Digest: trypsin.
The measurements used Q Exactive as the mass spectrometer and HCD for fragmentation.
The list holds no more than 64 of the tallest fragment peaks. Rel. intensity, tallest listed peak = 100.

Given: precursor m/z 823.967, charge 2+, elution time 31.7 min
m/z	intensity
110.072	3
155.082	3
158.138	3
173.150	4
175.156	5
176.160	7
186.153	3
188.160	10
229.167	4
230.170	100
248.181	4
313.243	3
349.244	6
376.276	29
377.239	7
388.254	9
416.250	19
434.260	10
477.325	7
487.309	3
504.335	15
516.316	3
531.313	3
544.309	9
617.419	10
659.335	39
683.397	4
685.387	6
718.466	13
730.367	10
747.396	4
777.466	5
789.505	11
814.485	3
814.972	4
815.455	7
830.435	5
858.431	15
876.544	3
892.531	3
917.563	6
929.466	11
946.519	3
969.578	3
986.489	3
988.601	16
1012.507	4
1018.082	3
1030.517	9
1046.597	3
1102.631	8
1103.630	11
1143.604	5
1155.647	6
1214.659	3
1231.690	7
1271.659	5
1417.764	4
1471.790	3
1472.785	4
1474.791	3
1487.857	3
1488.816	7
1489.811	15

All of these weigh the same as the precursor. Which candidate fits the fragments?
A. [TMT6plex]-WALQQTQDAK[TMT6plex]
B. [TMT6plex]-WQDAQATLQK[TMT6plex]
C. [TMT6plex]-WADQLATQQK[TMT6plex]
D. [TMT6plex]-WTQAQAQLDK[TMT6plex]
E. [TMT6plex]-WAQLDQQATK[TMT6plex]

Chosen: B ([TMT6plex]-WQDAQATLQK[TMT6plex]). The b and y ions that match come to 4 for A, 18 for B, 8 for C, 4 for D and 5 for E.

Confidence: 99%
Assignments: 230.170 tag ion, 376.276 y1, 388.254 a1, 416.250 b1, 487.309 y2-NH3, 504.335 y2, 516.316 a2, 544.309 b2, 617.419 y3, 659.335 b3, 718.466 y4, 730.367 b4, 789.505 y5, 815.455 precursor-NH3^2+, 830.435 a5, 858.431 b5, 917.563 y6, 929.466 b6, 988.601 y7, 1012.507 b7-H2O, 1030.517 b7, 1103.630 y8, 1143.604 b8, 1214.659 y9-NH3, 1231.690 y9, 1271.659 b9